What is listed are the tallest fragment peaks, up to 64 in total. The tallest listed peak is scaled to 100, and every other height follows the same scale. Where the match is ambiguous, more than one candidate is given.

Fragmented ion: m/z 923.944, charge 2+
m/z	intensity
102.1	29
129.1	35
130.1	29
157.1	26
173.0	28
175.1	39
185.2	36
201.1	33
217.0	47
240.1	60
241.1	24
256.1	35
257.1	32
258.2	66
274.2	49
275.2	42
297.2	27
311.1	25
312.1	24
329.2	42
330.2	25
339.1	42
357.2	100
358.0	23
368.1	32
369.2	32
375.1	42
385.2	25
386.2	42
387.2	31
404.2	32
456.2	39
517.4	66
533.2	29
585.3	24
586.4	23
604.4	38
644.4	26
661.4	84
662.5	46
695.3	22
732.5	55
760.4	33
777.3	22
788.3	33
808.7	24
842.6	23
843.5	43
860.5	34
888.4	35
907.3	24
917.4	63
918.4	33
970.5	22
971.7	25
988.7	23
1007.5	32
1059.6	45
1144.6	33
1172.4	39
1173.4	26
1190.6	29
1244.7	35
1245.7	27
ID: TDGTVEGGAAQQAGSLEQK
Est. probability: 0.99
Alternative assignments: none in contention
Chemical formula: C74H123N23O32; Monoisotopic mass: 1845.8704 Da; Protein's organism: Mus musculus; Precursor neutral mass: 1845.873 Da; Order not fixed by the main ion series: T1-D2, V5-E6, G7-A9, E17-K19
Matched peaks:
102.1	29	unassigned
129.1	35	y1-H2O
130.1	29	unassigned
157.1	26	unassigned
173.0	28	unassigned
175.1	39	unassigned
185.2	36	unassigned
201.1	33	unassigned
217.0	47	b2
240.1	60	unassigned
241.1	24	unassigned
256.1	35	b3-H2O
257.1	32	unassigned
258.2	66	unassigned
274.2	49	b3
275.2	42	unassigned
297.2	27	unassigned
311.1	25	unassigned
312.1	24	unassigned
329.2	42	unassigned
330.2	25	unassigned
339.1	42	unassigned
357.2	100	b4-H2O
358.0	23	unassigned
368.1	32	unassigned
369.2	32	unassigned
375.1	42	b4
385.2	25	unassigned
386.2	42	unassigned
387.2	31	unassigned
404.2	32	y3
456.2	39	b5-H2O
517.4	66	y4
533.2	29	unassigned
585.3	24	b6-H2O
586.4	23	unassigned
604.4	38	y5
644.4	26	y6-NH3
661.4	84	y6
662.5	46	y6 isotope
695.3	22	unassigned
732.5	55	y7
760.4	33	unassigned
777.3	22	unassigned
788.3	33	b9
808.7	24	unassigned
842.6	23	y8-H2O
843.5	43	unassigned
860.5	34	y8
888.4	35	unassigned
907.3	24	unassigned
917.4	63	unassigned
918.4	33	unassigned
970.5	22	y9-H2O or b11-NH3
971.7	25	unassigned
988.7	23	y9
1007.5	32	unassigned
1059.6	45	y10
1144.6	33	unassigned
1172.4	39	unassigned
1173.4	26	unassigned
1190.6	29	unassigned
1244.7	35	y13
1245.7	27	y13 isotope

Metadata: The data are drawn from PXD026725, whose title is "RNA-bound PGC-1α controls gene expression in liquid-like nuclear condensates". Sample source (organism): Mus musculus. Proteolytic enzyme: trypsin. Low-resolution MS/MS; allow 0.5 m/z on fragment masses.